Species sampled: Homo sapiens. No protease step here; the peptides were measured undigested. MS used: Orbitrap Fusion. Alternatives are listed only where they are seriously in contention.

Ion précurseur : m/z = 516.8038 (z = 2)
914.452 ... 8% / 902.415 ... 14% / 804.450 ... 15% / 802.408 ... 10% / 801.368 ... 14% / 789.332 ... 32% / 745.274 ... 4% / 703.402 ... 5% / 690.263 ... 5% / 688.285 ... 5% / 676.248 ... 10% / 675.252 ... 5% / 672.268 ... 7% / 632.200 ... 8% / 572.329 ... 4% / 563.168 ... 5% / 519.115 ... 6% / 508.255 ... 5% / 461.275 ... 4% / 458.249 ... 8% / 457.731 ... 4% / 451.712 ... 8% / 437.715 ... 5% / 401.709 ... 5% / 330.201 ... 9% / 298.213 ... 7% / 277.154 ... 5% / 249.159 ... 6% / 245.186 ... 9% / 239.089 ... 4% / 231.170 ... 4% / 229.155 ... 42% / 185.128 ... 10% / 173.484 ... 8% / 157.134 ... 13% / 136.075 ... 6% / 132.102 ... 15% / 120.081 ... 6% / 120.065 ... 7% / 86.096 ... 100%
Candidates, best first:
#1 ALYLLETLP, 0.98
Mods: none
Chemical formula: C50H81N9O14
Mass error: +2.7 ppm
Intensity explained: 49%
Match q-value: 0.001
Protein: Protein NLRC5 (NLRC5, Q86WI3)
Protein's organism: Homo sapiens
Order not fixed by the main ion series: A1-L2, Y3-L4, L5-E6, L8-P9
Fragment assignments:
- 229.16: y2
- 330.20: y3
- 572.33: y5
- 185.13: b2
- 461.28: b4
- 703.40: b6
- 804.45: b7
- 157.13: a2
- 249.16: LY-CO internal
- 277.15: LY internal
- 86.10: immonium L/I
- 136.08: immonium Y